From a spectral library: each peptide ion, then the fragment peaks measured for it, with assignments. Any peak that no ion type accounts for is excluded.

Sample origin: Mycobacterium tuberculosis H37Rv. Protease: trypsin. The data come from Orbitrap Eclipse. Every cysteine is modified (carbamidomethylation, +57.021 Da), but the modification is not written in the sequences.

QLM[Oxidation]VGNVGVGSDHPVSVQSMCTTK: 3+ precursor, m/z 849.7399
> 110.071,37 [immonium H]
> 129.102,16 [y1-H2O]
> 197.129,22 [PV internal]
> 214.119,11 [NV internal]
> 214.155,28 [a2]
> 224.139,14 [b2-H2O]
> 242.150,15 [b2]
> 248.160,15 [y2]
> 325.188,25 [b3-CH4SO]
> 372.160,100 [b3-NH3]
> 389.187,12 [b3]
> 509.242,17 [y4]
> 640.280,11 [y5]
> 727.316,13 [y6]
> 817.375,18 [y15^2]
> 844.076,17 [precursor-NH3^3]
> 855.372,18 [y7]
> 895.416,43 [y17^2]
> 944.944,11 [y18^2]
> 945.461,14 [b19-H2O^2]
> 954.425,19 [y8]
> 1001.972,10 [y19^2]
> 1002.478,17 [y19^2 isotope]
> 1030.483,45 [y20^2]
> 1041.476,34 [y9]
> 1080.013,17 [y21^2]
> 1140.537,11 [y10]
> 1237.594,82 [y11]
Reliability: near certain